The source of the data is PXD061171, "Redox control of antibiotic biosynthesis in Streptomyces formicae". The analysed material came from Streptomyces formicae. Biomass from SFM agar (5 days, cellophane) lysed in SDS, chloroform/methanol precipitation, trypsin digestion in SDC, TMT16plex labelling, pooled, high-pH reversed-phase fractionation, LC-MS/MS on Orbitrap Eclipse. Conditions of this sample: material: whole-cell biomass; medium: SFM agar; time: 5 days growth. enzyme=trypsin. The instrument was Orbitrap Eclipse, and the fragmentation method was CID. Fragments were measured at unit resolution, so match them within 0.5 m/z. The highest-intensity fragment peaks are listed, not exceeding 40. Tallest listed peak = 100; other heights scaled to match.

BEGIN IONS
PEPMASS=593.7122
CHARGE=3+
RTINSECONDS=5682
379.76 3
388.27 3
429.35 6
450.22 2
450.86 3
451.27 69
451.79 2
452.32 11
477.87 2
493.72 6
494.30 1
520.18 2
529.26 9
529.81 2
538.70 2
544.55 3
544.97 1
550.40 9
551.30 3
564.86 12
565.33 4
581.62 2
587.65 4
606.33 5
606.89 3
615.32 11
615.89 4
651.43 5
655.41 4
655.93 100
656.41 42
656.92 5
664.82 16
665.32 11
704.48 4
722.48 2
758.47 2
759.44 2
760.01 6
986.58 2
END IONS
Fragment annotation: b6^2 at 429.35 | y1 at 451.27 | b7^2 at 493.72 | b8^2 at 529.26 | y2 at 550.40 | y2 M+1 at 551.30 | b9^2 at 564.86 | b10-18^2 at 606.33 | b10^2 at 615.32 | y3 at 651.43 | b11-18^2 at 655.93 | b11^2 at 664.82 | y4-18 at 704.48 | b7 at 986.58
Possible sequences:
1. (+304.21)-ALAVVVEAATVK(+304.21) [99%]
Formula: C69[13C]14H145N15[15N]4O22 | Theoretical neutral mass: 1778.1163 Da | Error: -0.8 ppm | Organism: Streptomyces formicae